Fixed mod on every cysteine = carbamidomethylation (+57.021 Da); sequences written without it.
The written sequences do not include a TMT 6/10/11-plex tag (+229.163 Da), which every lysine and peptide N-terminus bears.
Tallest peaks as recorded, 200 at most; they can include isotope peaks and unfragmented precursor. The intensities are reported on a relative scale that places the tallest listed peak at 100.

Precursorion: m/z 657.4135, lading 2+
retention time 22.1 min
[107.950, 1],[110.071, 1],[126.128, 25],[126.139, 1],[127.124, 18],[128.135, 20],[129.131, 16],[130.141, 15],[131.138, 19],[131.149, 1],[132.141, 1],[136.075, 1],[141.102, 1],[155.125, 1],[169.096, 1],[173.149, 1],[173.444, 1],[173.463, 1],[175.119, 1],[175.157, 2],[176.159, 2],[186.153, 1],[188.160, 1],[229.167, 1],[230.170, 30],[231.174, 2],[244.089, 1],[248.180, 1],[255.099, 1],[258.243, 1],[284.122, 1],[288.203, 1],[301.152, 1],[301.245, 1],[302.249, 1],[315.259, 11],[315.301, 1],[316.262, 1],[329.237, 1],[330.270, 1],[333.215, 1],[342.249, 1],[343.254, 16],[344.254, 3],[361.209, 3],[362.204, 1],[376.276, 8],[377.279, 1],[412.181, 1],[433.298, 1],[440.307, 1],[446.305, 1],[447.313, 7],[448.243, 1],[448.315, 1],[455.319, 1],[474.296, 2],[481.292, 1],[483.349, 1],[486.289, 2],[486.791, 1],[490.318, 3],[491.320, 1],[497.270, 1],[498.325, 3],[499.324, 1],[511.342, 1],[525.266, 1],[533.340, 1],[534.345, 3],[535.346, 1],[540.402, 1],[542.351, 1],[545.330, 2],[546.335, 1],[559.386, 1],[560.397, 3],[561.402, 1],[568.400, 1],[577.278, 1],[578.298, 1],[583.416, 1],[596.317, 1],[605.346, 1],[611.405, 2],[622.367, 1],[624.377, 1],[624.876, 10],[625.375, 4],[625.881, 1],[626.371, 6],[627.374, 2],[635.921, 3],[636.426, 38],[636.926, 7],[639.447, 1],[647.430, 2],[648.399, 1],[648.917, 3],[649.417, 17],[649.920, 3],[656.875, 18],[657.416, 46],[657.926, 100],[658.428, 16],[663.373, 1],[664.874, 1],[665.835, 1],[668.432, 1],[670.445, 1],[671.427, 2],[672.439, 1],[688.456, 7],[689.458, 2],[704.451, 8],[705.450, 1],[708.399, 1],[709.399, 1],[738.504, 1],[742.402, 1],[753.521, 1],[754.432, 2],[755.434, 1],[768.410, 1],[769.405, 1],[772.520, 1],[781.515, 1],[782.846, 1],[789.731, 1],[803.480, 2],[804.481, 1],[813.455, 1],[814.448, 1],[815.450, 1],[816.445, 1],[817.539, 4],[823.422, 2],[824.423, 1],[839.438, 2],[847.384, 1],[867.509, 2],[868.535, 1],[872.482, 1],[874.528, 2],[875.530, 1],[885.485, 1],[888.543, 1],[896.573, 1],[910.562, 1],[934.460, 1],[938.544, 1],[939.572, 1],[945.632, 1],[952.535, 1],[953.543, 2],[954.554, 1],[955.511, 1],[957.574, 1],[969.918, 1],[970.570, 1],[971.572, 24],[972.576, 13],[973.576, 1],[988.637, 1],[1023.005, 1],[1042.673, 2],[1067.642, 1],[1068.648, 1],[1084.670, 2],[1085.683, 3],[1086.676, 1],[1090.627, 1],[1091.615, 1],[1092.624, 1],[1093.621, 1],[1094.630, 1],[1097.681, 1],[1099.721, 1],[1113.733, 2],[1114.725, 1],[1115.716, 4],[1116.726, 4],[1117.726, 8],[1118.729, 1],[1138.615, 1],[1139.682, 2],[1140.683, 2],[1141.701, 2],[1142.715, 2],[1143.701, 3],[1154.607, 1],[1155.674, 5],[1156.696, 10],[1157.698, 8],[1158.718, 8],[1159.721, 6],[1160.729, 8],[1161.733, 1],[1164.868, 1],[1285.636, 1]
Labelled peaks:
ion	m/z
y1 +K	376.276
y2 +A	447.313
y3 +L	560.397
y4 +Q	688.456
y5 +D	803.480
y7 +PA	971.572
y7²⁺	486.289
b1 +L	343.254
b2 +P	440.307
b3 +A	511.342
b4 +D	626.371
b5 +Q	754.432
b6 +L	867.509
b7 +A	938.544
y4-H2O	670.445
y4-NH3	671.427
a1	315.259
a3	483.349
a7	910.562
precursor²⁺	657.416
internal PAD	284.122
internal PADQ	412.181
internal PADQL	525.266
intact tag	230.170
tag reporter	126.128
tag reporter	127.124
tag reporter	128.135
tag reporter	129.131
tag reporter	130.141
tag reporter	131.138
tag reporter	131.149
tag reporter M+1	132.141
intact tag M+1	231.174
a1 M+1	316.262
b1 M+1	344.254
y1 M+1	377.279
y2 M+1	448.315
y7²⁺ M+1	486.791
y3 M+1	561.402
b4 M+1	627.374
y4 M+1	689.458
b5 M+1	755.434
y5 M+1	804.481
y7 M+1	972.576
y7 M+2	973.576
Best hit: LPADQLAK - 99%
Mods: only the fixed ones
Elemental formula: C54[13C]8H106N12[15N]2O16
Theoretical neutral mass: 1312.8120 Da
Share of listed intensity explained: 44%
Neutral mass: 1312.812 Da

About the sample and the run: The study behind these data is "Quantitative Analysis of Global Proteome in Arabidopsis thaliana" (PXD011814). Sample organism: Arabidopsis thaliana. Conditions of this sample: material: seedling. Proteolytic enzyme: trypsin. The mass spectrometer used was Q Exactive, with HCD as the fragmentation method.